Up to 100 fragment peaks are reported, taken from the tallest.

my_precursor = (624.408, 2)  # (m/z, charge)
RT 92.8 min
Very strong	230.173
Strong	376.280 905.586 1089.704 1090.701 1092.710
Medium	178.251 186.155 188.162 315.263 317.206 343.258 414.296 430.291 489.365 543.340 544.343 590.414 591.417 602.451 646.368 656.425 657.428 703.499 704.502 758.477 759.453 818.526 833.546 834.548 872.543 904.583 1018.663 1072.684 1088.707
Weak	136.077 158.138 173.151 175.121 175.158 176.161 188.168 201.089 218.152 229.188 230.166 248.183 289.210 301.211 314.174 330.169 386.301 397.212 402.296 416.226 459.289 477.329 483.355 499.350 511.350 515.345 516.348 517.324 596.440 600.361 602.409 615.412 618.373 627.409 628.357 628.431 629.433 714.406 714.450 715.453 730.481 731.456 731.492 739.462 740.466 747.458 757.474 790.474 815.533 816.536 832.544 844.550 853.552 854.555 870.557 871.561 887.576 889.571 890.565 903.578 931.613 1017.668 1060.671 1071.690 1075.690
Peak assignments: 376.280 y1 +K(tmt) | 489.365 y2 +L | 602.451 y3 +L | 731.492 y4 +E | 818.526 y5 +S | 931.613 y6 +I | 317.206 b1 +(tmt)-S | 430.291 b2 +I | 517.324 b3 +S | 646.368 b4 +E | 759.453 b5 +L | 872.543 b6 +L | 628.357 b4-18 | 289.210 a1 | 402.296 a2 | 618.373 a4 | 731.456 a5 | 230.173 intact tag
Proposed peptide: (tmt)-SISELLK(tmt) - 99%
Molecular formula: C51[13C]8H104N10[15N]2O16; Intensity explained: 33%; Protein: Diguanylate cyclase and metal dependent phosphohydrolase (Dhaf_2264, B8FST4); Species: Desulfitobacterium hafniense; Residues whose order the peaks leave open: none
Probably co-isolated: (tmt)-IAELTLK(tmt)/2 at m/z 623.42, with 414.296 b2 | 543.340 b3 | 590.414 y3 | 656.425 b4 | 703.499 y4 | 757.474 b5 | 832.544 y5 | 870.557 b6 | 903.578 y6

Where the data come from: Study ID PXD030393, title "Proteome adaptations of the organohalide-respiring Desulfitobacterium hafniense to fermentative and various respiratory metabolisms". Biological source: Desulfitobacterium hafniense DCB-2. Sample conditions: strain: DCB-2; material: cells; extract: OFF-Gel peptide fraction; fraction: 07. The proteins were cleaved with trypsin. The instrument was Orbitrap Fusion Lumos, and the fragmentation method was HCD.